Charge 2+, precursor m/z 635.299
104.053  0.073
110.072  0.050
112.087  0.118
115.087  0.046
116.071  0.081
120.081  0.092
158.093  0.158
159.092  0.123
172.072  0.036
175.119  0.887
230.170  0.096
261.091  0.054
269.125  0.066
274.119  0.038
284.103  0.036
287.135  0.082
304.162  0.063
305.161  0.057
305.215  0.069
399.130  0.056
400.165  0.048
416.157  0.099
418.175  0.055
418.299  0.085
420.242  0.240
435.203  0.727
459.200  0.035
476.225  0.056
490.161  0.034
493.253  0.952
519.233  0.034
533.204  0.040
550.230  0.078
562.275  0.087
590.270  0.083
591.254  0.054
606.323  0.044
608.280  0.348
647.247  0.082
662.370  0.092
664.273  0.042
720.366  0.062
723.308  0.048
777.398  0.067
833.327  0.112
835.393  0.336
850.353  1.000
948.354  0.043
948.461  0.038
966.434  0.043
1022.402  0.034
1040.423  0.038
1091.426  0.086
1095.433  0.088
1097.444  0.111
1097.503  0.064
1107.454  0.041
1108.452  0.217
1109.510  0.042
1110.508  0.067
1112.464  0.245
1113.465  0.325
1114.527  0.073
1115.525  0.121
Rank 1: (+304.21)-DWNDMER
Estimated probability: 99%
Not ruled out: none found
Calculated mass: 1268.5780 Da
Explained intensity: 52%
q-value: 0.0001
Order taken from the database: none
Fragment annotation:
y1 175.119
y2 304.162
y3 435.203
y4 550.230
y5 664.273
y6 850.353
b1 420.242
b2 606.323
b3 720.366
b4 835.393
b5 966.434
y1-NH3 158.093
y2-NH3 287.135
y3-NH3 418.175
y4-NH3 533.204
y5-NH3 647.247
y6-NH3 833.327
internal ME 261.091
internal WND 416.157
internal NDME 490.161
imm. M 104.053
imm. R-NH3 112.087
imm. W 159.092
intact tag 305.215

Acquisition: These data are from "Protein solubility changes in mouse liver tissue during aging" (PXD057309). The origin of the sample is Mus musculus. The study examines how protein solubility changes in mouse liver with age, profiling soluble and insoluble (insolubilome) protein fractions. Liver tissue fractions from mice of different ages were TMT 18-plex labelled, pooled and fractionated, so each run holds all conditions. Conditions of this sample: run type: fraction series; material: liver; fraction: 15. Protease for the digest: trypsin. Which instrument and fragmentation? Orbitrap Exploris 480 and HCD.